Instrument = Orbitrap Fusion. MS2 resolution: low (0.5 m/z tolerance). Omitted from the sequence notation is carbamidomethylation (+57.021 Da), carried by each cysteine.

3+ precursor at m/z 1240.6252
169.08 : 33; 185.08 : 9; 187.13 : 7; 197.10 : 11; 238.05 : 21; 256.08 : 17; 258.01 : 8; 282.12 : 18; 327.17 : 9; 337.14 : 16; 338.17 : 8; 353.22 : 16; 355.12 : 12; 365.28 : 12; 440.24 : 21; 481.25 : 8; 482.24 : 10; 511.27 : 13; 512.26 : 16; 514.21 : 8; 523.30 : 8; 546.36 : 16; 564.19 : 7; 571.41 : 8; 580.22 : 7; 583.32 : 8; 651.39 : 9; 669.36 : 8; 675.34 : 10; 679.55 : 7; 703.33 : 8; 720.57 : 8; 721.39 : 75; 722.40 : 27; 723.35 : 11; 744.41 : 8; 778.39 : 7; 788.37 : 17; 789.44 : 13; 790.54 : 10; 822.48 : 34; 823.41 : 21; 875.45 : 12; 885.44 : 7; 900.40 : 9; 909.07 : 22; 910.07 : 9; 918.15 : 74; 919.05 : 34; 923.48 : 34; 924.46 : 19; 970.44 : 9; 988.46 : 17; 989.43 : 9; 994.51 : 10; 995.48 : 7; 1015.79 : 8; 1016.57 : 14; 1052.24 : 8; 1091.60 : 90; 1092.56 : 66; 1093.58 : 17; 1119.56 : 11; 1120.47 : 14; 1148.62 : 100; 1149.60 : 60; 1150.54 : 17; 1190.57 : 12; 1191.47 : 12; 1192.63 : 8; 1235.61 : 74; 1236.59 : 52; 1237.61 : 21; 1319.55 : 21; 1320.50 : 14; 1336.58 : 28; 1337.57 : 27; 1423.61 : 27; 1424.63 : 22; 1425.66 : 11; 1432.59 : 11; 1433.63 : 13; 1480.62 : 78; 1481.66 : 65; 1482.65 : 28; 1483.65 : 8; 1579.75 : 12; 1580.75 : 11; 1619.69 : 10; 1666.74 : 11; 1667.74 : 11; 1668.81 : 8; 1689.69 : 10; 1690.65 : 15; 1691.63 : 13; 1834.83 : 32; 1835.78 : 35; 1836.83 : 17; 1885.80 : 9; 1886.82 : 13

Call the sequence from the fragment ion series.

Precursor record: m/z 1240.6252 | charge 3+ | neutral mass 3718.854 Da.

The y-ion series, read from the C-terminus, with a start of 19.018 (water plus a proton):
y? 185.08: +166.06 = a stretch that the mass alone does not identify
y? 282.12: +97.04 = P
y? 353.22: +71.10 = A
y? 440.24: +87.02 = S
y? 511.27: +71.03 = A
y? 721.39: +210.12 = a gap, perhaps L/I + P
y? 822.48: +101.09 = T
y? 923.48: +101.00 = T
y? 994.51: +71.03 = A
y? 1091.60: +97.09 = P
y? 1148.62: +57.02 = G
y? 1235.61: +86.99 = S
y? 1336.58: +100.97 = T
y? 1423.61: +87.03 = S
y? 1480.62: +57.01 = G
y? 1579.75: +99.13 = V
y? 1666.74: +86.99 = S
y? 1834.83: +168.09 = a gap, perhaps A + P
Beyond the last y ion, up to the whole peptide (MH+): 1885.03 = a stretch that the mass alone does not identify

Series: b; read from: N-terminus; start: a proton (1.007):
b? 512.26: +511.25 = a stretch that the mass alone does not identify
b? 675.34: +163.08 = Y
b? 788.37: +113.03 = L/I
b? 875.45: +87.08 = S
b? 988.46: +113.01 = L/I
b? 1119.56: +131.10 = M
b? 1190.57: +71.01 = A
b? 1319.55: +128.98 = E
b? 1432.59: +113.04 = L/I
b? 1689.69: +257.10 = a gap, perhaps A + W, or C(+57.02) + P, or E + K/Q, or R + T
b? 1885.80: +196.11 = a gap, perhaps P + V

So far the sequence reads <gap 511.25>YLSLMAEL<gap 257.10><gap 196.11><gap 168.09>SVGSTSGPATT<gap 210.12>ASAP<gap 166.06>, with masses in place of the unread parts. L = Leu or Ile.

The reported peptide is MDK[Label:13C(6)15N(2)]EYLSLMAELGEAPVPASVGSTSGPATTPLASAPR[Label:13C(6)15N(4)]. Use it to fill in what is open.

511.25 Da is MDK[Label:13C(6)15N(2)]E, whose residues add up to 511.219.
257.10 Da is GEA, whose residues add up to 257.101.
196.11 Da is PV, whose residues add up to 196.121.
168.09 Da is PA, whose residues add up to 168.090.
210.12 Da is PL, whose residues add up to 210.137.
166.06 Da is R[Label:13C(6)15N(4)], whose residues add up to 166.109.
Total: 3718.855 Da calculated, 3718.854 Da from the precursor.

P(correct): 99%
Peaks accounted for: y1 at 185.08 | y2 at 282.12 | y3 at 353.22 | y4 at 440.24 | y5 at 511.27 | y5^2 at 256.08 | y7 at 721.39 | y8 at 822.48 | y9 at 923.48 | y10 at 994.51 | y11 at 1091.60 | y11^2 at 546.36 | y12 at 1148.62 | y13 at 1235.61 | y14 at 1336.58 | y15 at 1423.61 | y16 at 1480.62 | y17 at 1579.75 | y18 at 1666.74 | y20 at 1834.83 | y20^2 at 918.15 | b4 at 512.26 | b5 at 675.34 | b6 at 788.37 | b7 at 875.45 | b8 at 988.46 | b9 at 1119.56 | b10 at 1190.57 | b11 at 1319.55 | b12 at 1432.59 | b15 at 1689.69 | b17 at 1885.80 | b21^2 at 1120.47 | y7-H2O at 703.33 | y20-H2O^2 at 909.07 | b8-H2O at 970.44 | a3 at 355.12 | y7 M+1 at 722.40 | y8 M+1 at 823.41 | y9 M+1 at 924.46 | b8 M+1 at 989.43 | y10 M+1 at 995.48 | y11 M+1 at 1092.56 | y12 M+1 at 1149.60 | y13 M+1 at 1236.59 | b11 M+1 at 1320.50 | y14 M+1 at 1337.57 | y15 M+1 at 1424.63 | y16 M+1 at 1481.66 | y17 M+1 at 1580.75 | y18 M+1 at 1667.74 | y20 M+1 at 1835.78 | b17 M+1 at 1886.82